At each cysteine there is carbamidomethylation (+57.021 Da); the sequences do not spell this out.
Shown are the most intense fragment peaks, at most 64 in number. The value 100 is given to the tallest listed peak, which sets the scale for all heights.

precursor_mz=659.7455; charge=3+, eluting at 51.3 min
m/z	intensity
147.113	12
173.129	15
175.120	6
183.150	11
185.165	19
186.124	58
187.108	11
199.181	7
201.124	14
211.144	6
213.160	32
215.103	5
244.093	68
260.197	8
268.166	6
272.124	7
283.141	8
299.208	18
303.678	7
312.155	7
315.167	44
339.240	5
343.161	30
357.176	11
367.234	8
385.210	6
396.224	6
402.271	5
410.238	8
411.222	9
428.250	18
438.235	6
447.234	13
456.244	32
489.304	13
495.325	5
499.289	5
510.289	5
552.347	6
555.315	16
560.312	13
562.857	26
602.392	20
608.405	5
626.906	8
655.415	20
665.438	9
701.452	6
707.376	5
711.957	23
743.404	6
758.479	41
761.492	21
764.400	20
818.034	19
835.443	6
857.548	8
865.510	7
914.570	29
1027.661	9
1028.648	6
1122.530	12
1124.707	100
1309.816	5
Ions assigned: y1+ = 147.113, y2+ = 260.197, y4+ = 402.271, y5+ = 489.304, y6+ = 602.392, y7+ = 701.452, y8+ = 758.479, y9+ = 857.548, y10+ = 914.570, y11+ = 1027.661, y12+ = 1124.707, y12++ = 562.857, y13++ = 626.906, y14+ = 1309.816, y14++ = 655.415, y15++ = 711.957, y16++ = 761.492, y17++ = 818.034, b3+ = 244.093, b4+ = 343.161, b5+ = 456.244, b6+ = 555.315, b5-H2O+ = 438.235, a4+ = 315.167, a5+ = 428.250, internal LS-CO = 173.129, internal PL-CO = 183.150, internal VL-CO = 185.165, internal GK = 186.124, internal DV-CO = 187.108, internal LS = 201.124, internal PL = 211.144, internal VL = 213.160, internal DV = 215.103, internal PLG = 268.166, internal GDV = 272.124, internal LGK = 299.208, internal KPL = 339.240, internal PLGV = 367.234, internal GDVL = 385.210
Best candidate: AGDVLVLGKPLGVGVLSAALK
Assignment confidence: firm, 99%
Elemental formula: C91H161N23O25; Calculated monoisotopic mass: 1976.2034 Da; Precursor error: +5.7 ppm; Cleavages seen: 17 of 20; Measured neutral mass: 1976.215 Da; Order not fixed by the main ion series: A1-D3

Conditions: The sample was taken from Burkholderia sp. H5.7(2011). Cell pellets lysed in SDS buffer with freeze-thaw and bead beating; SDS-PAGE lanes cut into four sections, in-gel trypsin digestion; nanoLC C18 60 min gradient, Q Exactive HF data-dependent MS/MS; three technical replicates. Sample details: strain: SRS-46; genome: SAMN08567954; material: cells; treatment: untreated (no uranium); dose: 0 µM uranium; time: 1 day; medium: 4 M medium with 0.04% yeast extract. Peptides were produced with trypsin as the protease.